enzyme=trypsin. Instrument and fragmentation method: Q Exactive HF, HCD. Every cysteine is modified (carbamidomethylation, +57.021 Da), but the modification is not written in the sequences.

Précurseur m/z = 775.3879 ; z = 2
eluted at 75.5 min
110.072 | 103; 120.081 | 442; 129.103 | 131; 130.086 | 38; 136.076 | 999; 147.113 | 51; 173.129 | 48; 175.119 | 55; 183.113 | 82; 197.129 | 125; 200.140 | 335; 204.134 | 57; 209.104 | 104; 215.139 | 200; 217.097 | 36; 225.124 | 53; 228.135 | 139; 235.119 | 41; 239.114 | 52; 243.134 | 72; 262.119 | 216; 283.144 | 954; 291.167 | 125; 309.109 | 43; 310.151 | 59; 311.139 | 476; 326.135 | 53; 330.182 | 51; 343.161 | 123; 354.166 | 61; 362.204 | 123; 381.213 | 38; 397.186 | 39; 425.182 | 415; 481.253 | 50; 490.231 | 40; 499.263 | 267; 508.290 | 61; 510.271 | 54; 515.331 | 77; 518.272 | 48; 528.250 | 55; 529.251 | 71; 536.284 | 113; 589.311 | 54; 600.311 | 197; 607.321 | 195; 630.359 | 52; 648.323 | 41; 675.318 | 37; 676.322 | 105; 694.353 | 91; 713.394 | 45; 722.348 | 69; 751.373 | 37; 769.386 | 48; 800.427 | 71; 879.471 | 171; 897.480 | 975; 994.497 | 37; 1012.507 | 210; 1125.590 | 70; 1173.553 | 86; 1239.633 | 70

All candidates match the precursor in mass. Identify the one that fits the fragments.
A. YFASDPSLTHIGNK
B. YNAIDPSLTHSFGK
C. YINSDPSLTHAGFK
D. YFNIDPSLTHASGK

D
Matched fragment ions of the b and y series: 3 for A, 2 for B, 1 for C and 14 for D.

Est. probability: 99%
Peak annotations: 110.072 is imm. H, 120.081 is imm. F, 129.103 is y1-18, 130.086 is y1-17, 136.076 is imm. Y, 147.113 is y1, 197.129 is int(LT-18), 200.140 is int(NI-28), 204.134 is y2, 209.104 is int(HA), 215.139 is int(LT), 228.135 is int(NI), 239.114 is int(TH), 262.119 is int(FN), 283.144 is a2, 291.167 is y3, 310.151 is int(THA), 311.139 is b2, 343.161 is int(NID), 362.204 is y4, 397.186 is a3, 425.182 is b3, 481.253 is y5-18, 490.231 is int(FNID), 499.263 is y5, 536.284 is int(PSLTH), 600.311 is y6, 607.321 is int(PSLTHA), 713.394 is y7, 800.427 is y8, 879.471 is y9-18, 897.480 is y9, 994.497 is y10-18, 1012.507 is y10, 1125.590 is y11, 1239.633 is y12